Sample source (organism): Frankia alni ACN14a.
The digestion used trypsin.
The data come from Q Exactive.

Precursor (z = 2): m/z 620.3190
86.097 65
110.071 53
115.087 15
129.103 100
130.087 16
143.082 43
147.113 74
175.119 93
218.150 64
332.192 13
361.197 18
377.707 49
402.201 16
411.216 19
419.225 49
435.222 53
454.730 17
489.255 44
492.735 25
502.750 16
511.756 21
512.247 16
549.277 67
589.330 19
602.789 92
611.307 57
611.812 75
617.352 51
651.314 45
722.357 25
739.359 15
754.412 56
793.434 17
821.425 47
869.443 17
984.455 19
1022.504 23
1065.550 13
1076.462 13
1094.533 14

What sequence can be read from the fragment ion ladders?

The precursor at m/z 620.3190, charge 2+, has a neutral mass of 1238.623 Da.

The y series is read from the C-terminus and starts from water plus a proton (19.018):
y1 175.119: +156.101 = R
y2 361.197: +186.078 = W
y3 489.255: +128.058 = Q
y4 617.352: +128.097 = K
y5 754.412: +137.060 = H
y6 869.443: +115.031 = D
y7 984.455: +115.012 = D
Between the last y ion and the whole peptide (MH+): 255.18 = a gap consistent with R + V

That gives [gap 255.18]DDHKQWR; these steps do not settle the rest.

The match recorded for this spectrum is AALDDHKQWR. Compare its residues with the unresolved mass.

The gap of 255.18 is AAL, calculated 255.158.
Peptide mass: 1238.616 Da (calculated).

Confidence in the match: probable
Fragment assignments: 86.097 (immonium L/I), 110.071 (immonium H), 115.087 (a2), 143.082 (b2), 175.119 (y1), 361.197 (y2), 377.707 (y5++), 435.222 (y6++), 489.255 (y3), 492.735 (y7++), 549.277 (y8++), 611.307 (p-H2O++), 611.812 (p-NH3++), 617.352 (y4), 754.412 (y5), 869.443 (y6), 984.455 (y7)
Likely also present: HRIEDAVSNAK, charge 2, m/z 620.32; its peaks: 147.113 (y1), 218.150 (y2), 332.192 (y3), 419.225 (y4), 589.330 (y6), 722.357 (b6), 821.425 (b7), 1022.504 (b9)